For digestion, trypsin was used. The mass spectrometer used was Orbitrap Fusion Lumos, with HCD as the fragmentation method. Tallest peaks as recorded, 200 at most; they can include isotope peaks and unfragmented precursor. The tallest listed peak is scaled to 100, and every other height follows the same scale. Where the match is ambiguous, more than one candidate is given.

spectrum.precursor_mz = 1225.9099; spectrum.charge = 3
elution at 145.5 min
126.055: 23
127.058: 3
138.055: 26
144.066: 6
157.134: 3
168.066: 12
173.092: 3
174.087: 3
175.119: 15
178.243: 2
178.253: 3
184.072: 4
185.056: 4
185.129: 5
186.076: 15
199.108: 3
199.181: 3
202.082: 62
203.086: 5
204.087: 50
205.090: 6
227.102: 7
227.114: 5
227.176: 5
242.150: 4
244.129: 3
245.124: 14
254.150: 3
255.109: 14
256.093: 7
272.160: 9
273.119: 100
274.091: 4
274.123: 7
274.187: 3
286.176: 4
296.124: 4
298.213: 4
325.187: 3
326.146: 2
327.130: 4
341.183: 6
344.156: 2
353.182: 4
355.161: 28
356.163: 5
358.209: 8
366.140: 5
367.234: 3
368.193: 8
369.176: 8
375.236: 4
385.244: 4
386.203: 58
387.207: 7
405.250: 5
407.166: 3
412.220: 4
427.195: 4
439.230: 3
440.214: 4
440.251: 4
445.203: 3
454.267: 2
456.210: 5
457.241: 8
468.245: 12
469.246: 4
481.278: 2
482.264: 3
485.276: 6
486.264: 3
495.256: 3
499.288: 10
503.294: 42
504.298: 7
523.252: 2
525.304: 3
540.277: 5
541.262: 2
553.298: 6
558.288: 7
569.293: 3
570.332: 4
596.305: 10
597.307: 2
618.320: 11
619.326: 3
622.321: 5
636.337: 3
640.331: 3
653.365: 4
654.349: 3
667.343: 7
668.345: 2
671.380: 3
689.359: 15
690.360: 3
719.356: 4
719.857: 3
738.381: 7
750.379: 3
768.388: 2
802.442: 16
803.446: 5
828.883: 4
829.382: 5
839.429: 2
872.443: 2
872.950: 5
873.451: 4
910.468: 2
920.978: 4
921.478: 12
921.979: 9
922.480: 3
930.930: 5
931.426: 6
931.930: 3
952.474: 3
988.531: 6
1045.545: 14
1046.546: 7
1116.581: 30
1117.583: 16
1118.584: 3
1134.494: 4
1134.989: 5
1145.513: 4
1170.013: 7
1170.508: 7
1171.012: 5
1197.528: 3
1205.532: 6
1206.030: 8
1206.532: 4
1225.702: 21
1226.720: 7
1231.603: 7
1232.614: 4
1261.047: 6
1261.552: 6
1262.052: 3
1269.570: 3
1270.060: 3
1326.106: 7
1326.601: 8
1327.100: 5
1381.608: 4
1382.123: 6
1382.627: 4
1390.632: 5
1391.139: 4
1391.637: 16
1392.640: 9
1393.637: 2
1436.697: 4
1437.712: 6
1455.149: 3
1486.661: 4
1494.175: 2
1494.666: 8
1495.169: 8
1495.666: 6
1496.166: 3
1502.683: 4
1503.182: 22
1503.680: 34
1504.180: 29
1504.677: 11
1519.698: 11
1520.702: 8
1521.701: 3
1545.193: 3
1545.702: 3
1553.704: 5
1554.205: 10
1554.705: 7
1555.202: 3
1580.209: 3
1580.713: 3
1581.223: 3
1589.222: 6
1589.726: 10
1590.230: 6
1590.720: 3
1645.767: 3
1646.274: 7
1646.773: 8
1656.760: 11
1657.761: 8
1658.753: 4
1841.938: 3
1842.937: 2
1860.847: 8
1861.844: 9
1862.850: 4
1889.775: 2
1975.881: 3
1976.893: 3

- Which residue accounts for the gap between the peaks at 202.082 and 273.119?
  With a residue mass of 71.037, alanine (A) matches the gap of 71.037.

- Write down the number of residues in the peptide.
  Residues: 33.

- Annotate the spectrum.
  273.119 b3
202.082 b2
386.203 b4
503.294 y4
1503.680 y26++ isotope
1116.581 y10
1504.180 y26++ 2nd isotope
355.161 internal PEQ
1503.182 y26++
1117.583 y10 isotope
1391.637 y12
802.442 y7
175.119 y1
689.359 y6
255.109 b3-H2O
245.124 a3
1045.545 y9
468.245 internal PEQL
618.320 y5
1656.760 y14
1519.698 y13
1504.677 y26++ 3rd isotope
596.305 internal PEQLQ
499.288 b5
1589.726 y28++ isotope
1554.205 y27++ isotope
1861.844 y16 isotope
1392.640 y12 isotope
272.160 internal SAI
1326.601 y23++ isotope
1657.761 y14 isotope
1860.847 y16
1646.773 y29++ 2nd isotope
358.209 y3-NH3
1206.030 y21++ isotope
1520.702 y13 isotope
1495.169 y26-NH3++ isotope
368.193 b4-H2O
1494.666 y26-NH3++
369.176 b4-NH3
667.343 internal PEQLQA
1046.546 y9 isotope
274.123 b3 isotope
256.093 b3-NH3
1170.508 y20++ isotope
1646.274 y29++ isotope
387.207 b4 isotope
1231.603 y11
1326.106 y23++
1554.705 y27++ 2nd isotope
1170.013 y20++
227.102 internal PE
504.298 y4 isotope
1205.532 y21++
1261.552 y22-NH3++ isotope
1261.047 y22-NH3++
1589.222 y28++
931.426 y16++ isotope
1590.230 y28++ 2nd isotope
988.531 y8
553.298 b6-NH3
1495.666 y26-NH3++ 2nd isotope
803.446 y7 isotope
1134.989 y19++ isotope
1171.012 y20++ 2nd isotope
829.382 y14++ isotope
185.129 internal AI
1327.100 y23++ 2nd isotope
356.163 internal PEQ isotope
930.930 y16++
1553.704 y27++
203.086 b2 isotope
456.210 internal TPEQ
227.176 internal II
375.236 y3
1232.614 y11 isotope
184.072 b2-H2O
1206.532 y21++ 2nd isotope
1502.683 y13-NH3
185.056 b2-NH3
653.365 b7-H2O
298.213 internal AII
1658.753 y14 2nd isotope
1862.850 y16 2nd isotope
385.244 internal SAII
1381.608 y24-NH3++
1134.494 y19++
286.176 internal IAT
828.883 y14++
242.150 internal QL
469.246 internal PEQL isotope
1262.052 y22-NH3++ 2nd isotope
671.380 b7
254.150 internal SAI-H2O
1269.570 y22++
1590.720 y28++ 3rd isotope
1975.881 y17
199.181 internal II-CO
690.360 y6 isotope
486.264 y4-NH3
1645.767 y29++
1581.223 y28-H2O++ 2nd isotope
482.264 b5-NH3
1118.584 y10 2nd isotope
1545.702 y27-NH3++ isotope
1555.202 y27++ 3rd isotope
199.108 internal TP
274.187 y2
1580.713 y28-H2O++ isotope
1976.893 y17 isotope
1496.166 y26-NH3++ 3rd isotope
931.930 y16++ 2nd isotope
1521.701 y13 2nd isotope
157.134 internal AI-CO
173.092 internal AT
619.326 y5 isotope
654.349 b7-NH3
174.087 a2
1580.209 y28-H2O++
1545.193 y27-NH3++
1494.175 b27++
481.278 b5-H2O
1393.637 y12 2nd isotope
597.307 internal PEQLQ isotope
668.345 internal PEQLQA isotope

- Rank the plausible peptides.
    NSAIIATPEQLQAAYEDGFHQC(cam)DAGWLADQTVR (0.99)